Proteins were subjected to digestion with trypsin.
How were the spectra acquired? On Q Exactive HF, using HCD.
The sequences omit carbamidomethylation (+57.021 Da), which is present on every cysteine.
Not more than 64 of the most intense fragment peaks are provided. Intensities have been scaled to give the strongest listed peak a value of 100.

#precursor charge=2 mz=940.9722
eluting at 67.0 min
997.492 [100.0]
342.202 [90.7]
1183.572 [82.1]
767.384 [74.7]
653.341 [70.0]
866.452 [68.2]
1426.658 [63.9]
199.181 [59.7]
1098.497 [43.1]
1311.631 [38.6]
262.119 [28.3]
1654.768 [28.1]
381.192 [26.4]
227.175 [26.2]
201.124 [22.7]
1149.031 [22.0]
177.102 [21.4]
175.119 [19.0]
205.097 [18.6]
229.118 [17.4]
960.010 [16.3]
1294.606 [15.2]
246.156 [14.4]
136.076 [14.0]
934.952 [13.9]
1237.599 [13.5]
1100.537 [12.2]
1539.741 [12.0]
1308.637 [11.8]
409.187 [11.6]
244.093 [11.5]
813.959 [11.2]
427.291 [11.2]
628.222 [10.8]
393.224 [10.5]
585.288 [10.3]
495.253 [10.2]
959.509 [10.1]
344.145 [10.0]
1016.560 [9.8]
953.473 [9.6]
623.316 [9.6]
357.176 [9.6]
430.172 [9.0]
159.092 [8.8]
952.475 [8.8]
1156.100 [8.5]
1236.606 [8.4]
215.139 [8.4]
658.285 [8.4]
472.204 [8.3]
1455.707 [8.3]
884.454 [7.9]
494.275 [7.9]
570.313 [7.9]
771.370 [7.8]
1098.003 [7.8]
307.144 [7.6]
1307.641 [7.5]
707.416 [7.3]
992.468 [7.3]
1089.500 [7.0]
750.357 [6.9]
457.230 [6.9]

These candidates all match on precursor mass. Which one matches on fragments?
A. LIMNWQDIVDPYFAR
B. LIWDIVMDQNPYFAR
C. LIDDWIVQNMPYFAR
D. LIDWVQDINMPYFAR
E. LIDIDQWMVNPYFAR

Best fit: E
b and y ions matched: 6 for A, 7 for B, 9 for C, 8 for D and 16 for E.

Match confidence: 0.99
Explained peaks: immonium Y at 136.076; immonium W at 159.092; y(1) at 175.119; a(2) at 199.181; ID-CO internal at 201.124; b(2) at 227.175; ID internal at 229.118; DQ internal at 244.093; y(2) at 246.156; b(3) at 342.202; DID internal at 344.145; IDQ internal at 357.176; y(3) at 393.224; DQW internal at 430.172; IDID internal at 457.230; DIDQ internal at 472.204; b(5) at 570.313; y(5) at 653.341; y(6)-NH3 at 750.357; y(6) at 767.384; y(7) at 866.452; b(7) at 884.454; y(8) at 997.492; y(9) at 1183.572; y(10)-NH3 at 1294.606; b(11)-H2O at 1307.641; b(11)-NH3 at 1308.637; y(10) at 1311.631; y(11) at 1426.658; y(12) at 1539.741; y(13) at 1654.768
Further peaks fit a co-eluting peptide: GFGFITPDDGGADLFAHFSEIQGSGFK (3+, m/z 939.77): b(2) at 205.097; b(3) at 262.119; b(4) at 409.187; y(5) at 495.253; b(6) at 623.316; y(9) at 952.475; y(11) at 1236.606